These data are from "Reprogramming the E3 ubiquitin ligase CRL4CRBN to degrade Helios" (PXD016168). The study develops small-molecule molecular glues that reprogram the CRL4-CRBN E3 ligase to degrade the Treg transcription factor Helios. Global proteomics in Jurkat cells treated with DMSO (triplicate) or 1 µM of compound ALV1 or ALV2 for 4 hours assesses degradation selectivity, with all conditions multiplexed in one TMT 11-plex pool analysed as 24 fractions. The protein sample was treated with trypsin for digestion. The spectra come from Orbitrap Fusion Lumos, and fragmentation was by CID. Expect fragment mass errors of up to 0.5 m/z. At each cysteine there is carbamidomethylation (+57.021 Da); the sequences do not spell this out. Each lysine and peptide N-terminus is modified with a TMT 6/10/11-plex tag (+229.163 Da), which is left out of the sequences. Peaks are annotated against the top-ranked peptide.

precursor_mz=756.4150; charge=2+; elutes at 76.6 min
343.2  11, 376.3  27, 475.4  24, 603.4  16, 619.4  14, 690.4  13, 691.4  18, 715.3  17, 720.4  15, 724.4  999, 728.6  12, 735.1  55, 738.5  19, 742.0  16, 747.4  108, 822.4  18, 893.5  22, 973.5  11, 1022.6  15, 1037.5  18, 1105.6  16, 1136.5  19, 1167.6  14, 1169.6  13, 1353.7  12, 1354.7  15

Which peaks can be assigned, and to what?
376.3 is y1 | 475.4 is y2 | 893.5 is y6 | 619.4 is b3 | 690.4 is b4 | 1037.5 is b7 | 1136.5 is b8 | 747.4 is p-H2O++

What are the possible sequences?
LM[Oxidation]EAMSEVK
ID confidence: secure